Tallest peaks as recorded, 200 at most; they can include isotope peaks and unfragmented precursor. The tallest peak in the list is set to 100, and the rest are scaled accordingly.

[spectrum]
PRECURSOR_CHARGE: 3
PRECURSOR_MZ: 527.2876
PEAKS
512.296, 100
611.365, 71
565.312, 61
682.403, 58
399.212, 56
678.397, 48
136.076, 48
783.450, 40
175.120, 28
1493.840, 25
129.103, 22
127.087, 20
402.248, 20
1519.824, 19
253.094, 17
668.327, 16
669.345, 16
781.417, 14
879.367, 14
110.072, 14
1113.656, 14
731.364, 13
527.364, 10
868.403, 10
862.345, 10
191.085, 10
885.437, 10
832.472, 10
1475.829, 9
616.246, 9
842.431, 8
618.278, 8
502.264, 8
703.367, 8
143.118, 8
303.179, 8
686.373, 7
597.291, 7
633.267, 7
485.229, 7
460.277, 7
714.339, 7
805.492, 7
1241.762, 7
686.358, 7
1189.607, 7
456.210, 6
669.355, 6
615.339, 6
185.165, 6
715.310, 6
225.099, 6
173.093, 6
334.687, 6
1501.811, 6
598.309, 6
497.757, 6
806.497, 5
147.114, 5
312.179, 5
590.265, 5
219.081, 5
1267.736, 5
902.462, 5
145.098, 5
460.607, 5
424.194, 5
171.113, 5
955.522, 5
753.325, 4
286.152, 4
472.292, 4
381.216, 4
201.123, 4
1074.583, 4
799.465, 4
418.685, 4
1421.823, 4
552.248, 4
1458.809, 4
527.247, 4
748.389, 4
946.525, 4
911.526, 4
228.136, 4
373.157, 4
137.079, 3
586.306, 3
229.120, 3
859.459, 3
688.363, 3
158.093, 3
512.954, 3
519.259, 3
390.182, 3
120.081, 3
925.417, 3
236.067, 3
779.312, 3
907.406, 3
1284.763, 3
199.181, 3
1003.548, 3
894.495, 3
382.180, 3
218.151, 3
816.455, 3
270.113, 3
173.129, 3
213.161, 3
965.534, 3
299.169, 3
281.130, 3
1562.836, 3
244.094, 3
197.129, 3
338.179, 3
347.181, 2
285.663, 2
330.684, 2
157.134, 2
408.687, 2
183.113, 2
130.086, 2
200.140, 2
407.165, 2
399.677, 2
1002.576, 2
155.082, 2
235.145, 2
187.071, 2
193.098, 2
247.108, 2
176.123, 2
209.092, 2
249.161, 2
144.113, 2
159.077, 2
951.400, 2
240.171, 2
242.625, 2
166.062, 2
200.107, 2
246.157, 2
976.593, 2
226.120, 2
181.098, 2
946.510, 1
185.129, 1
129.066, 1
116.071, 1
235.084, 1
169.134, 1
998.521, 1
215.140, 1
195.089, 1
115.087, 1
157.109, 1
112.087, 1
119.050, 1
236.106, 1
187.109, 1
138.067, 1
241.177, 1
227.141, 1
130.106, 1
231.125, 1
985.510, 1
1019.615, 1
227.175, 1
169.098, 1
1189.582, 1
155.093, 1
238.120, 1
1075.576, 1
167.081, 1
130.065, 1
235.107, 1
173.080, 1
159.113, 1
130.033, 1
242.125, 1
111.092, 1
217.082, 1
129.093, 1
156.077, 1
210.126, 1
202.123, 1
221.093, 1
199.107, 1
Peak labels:
- 147.114: y1 +K
- 218.151: y2 +A
- 381.216: y3 +Y
- 597.291: y5 +TD
- 668.327: y6 +A
- 781.417: y7 +I
- 894.495: y8 +I
- 965.534: y9 +A
- 228.136: b2 +QV
- 615.339: b5 +HHI
- 686.373: b6 +A
- 799.465: b7 +I
- 129.103: y1-H2O
- 130.086: y1-NH3
- 201.123: y2-NH3
- 210.126: b2-H2O
- 347.181: b3-H2O
- 485.229: b4-NH3
- 242.625: b4-H2O^2
- 598.309: b5-NH3
- 299.169: b5-H2O^2
- 669.345: b6-NH3
- 334.687: b6-H2O^2
- 200.140: a2
- 110.072: immonium H
- 136.076: immonium Y
- 137.079: immonium Y+i
Peptide call: QVHHIAIIATDYAK [85%]
Modifications: none
Elemental formula: C72H114N20O20
Calculated mass: 1578.8518 Da
Explained intensity: 16%
Observed mass: 1578.841 Da
Residues the ladder does not order: Q1-V2, H3-I5, T10-D11

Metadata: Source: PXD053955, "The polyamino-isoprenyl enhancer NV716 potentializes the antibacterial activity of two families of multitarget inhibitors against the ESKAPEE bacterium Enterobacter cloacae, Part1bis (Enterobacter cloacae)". The sample comes from Enterobacter cloacae. Sample details: strain: ATCC 23355; material: cell lysate; extract: streptavidin enrichment of click-labelled proteins. Digestion: trypsin. Acquired on Q Exactive Plus. Peaks come from MaxQuant's processed lists, in which most multiply charged fragments are given as 1+.